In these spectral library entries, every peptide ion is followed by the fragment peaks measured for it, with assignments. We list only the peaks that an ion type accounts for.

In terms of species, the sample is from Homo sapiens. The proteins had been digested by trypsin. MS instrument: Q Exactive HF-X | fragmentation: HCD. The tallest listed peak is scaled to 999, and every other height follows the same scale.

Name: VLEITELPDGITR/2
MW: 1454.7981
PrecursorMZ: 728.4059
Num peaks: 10
102.056 345 imm(E)
175.119 463 y1
185.164 846 a2
213.159 849 b2
342.201 582 b3
446.270 374 y4
658.352 999 y6
900.472 323 y8
1001.524 756 y9
1243.649 319 y11
Match confidence: 0.99

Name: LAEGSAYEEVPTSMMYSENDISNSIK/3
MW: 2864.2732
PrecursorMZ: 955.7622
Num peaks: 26
199.106 151 PT internal
201.085 126 AE internal
201.122 121 IS internal
347.229 114 y3
353.184 133 b4-H2O
461.267 210 y4
548.306 482 y5
661.380 206 y6
692.323 100 b7
890.451 539 y8
908.901 228 y16 2+
949.425 119 y17-H2O 2+
950.407 323 b9
1019.508 348 y9
1031.463 144 b10-H2O
1032.468 145 b10-H2O 13C
1049.478 765 b10
1088.523 100 y10-H2O
1089.506 105 y10-NH3
1106.533 999 y10
1251.565 146 y11-H2O
1252.557 158 y11-NH3
1269.596 648 y11
1316.580 159 b13-H2O
1334.599 138 b13
1400.637 341 y12
Match confidence: 0.99

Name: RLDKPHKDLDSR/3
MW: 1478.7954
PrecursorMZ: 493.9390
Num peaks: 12
110.071 645 imm(H)
112.087 149 imm(R-NH3)
175.118 580 y1
257.160 179 b4 2+
262.150 999 y2
374.215 363 b6 2+
385.217 135 b3
438.262 219 b7 2+
548.291 162 y9 2+
601.322 143 b10-NH3 2+
609.829 381 b10 2+
733.378 100 y6
Match confidence: 0.99

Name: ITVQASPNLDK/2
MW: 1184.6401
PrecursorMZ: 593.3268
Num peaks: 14
84.045 388 imm(Q-NH3)
84.081 463 imm(K-NH3)
86.097 702 imm(L/I)
101.071 999 imm(Q)
129.102 745 y1-H2O
130.087 249 y1-NH3
147.113 396 y1
187.144 175 a2
197.129 130 b2-H2O
215.139 103 b2
296.195 56 b3-H2O
586.316 69 y5
744.382 94 y7
872.441 67 y8
Match confidence: 0.99

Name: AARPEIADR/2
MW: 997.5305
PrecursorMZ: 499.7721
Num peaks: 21
70.066 338 imm(P)
84.045 130 imm(E-H2O)
86.097 441 imm(L/I)
88.040 406 imm(D)
102.055 89 imm(E)
112.087 169 imm(R-NH3)
115.087 248 a2
143.082 173 b2
158.092 76 y1-NH3
175.119 999 y1
273.118 68 y2-NH3
299.182 274 b3
350.684 103 y6 2+
420.217 159 y7-NH3 2+
474.267 67 y4
491.261 102 parent-NH3 2+
525.280 85 b5
638.363 85 b6
700.364 390 y6
709.398 71 b7
824.425 313 b8
Match confidence: 0.99

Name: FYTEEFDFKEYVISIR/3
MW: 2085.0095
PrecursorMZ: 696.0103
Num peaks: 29
173.128 98 IS-CO internal
175.118 208 y1
201.123 96 IS internal
203.101 111 TE-CO internal
231.096 218 TE internal
276.169 76 FK internal
283.143 999 a2
288.202 65 y2
311.137 233 b2
360.140 158 TEE internal
375.236 177 y3
488.317 246 y4
507.209 64 TEEF internal
577.827 103 y9 2+
587.394 167 y5
708.882 131 y11 2+
750.445 332 y6
764.387 85 y12-H2O 2+
773.397 174 y12 2+
837.915 110 y13 2+
838.420 130 y13 2+ 13C
879.489 489 y7
888.442 611 y14 2+
960.971 70 y15-H2O 2+
969.973 122 y15 2+
1007.584 221 y8
1154.646 156 y9
1269.695 126 y10
1416.732 75 y11
Match confidence: 0.99